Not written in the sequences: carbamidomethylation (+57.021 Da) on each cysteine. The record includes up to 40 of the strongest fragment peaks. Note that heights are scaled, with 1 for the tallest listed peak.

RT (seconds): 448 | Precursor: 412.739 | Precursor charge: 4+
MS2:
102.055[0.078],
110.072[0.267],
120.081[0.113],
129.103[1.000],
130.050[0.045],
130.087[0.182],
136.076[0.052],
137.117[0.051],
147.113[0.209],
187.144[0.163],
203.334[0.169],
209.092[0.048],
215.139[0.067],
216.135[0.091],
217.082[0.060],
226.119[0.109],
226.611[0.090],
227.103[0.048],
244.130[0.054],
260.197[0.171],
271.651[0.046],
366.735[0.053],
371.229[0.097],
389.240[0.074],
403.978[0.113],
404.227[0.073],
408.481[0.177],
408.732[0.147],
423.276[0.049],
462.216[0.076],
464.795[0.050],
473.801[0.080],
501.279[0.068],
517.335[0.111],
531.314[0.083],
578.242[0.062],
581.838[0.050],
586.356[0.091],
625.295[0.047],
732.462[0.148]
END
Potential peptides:
* KDKNTDTLSKKELK (confidence 99%)
PTMs: none
Calculated mass: 1646.9203 Da
Matched intensity: 66%
From protein: Filaggrin (FLG, P20930)
Protein positions: 21-34
Organism: Homo sapiens
Order not shown by the fragments: K1-D2, K3-N4, S9-K10
Annotated peaks:
- imm. E, 102.055
- y1-H2O, 129.103
- y1-NH3, 130.087
- y1, 147.113
- a2, 216.135
- b2-H2O, 226.119
- b2-NH3, 227.103
- b2, 244.130
- y2, 260.197
- y6++, 366.735
- y3-H2O, 371.229
- y3, 389.240
- precursor-NH3++++, 408.481
- precursor-NH3++++ 13C, 408.732
- y7++, 423.276
- y8-H2O++, 464.795
- y8++, 473.801
- b13+++, 501.279
- y4, 517.335
- y9++, 531.314
- y10++, 581.838
- y6, 732.462

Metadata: The sample under study is from Homo sapiens. Sample conditions: strain: HEK293; material: cells; method: SILAC labelling; fraction: 01. The digesting enzyme was trypsin. The technique used to fragment the peptides was HCD.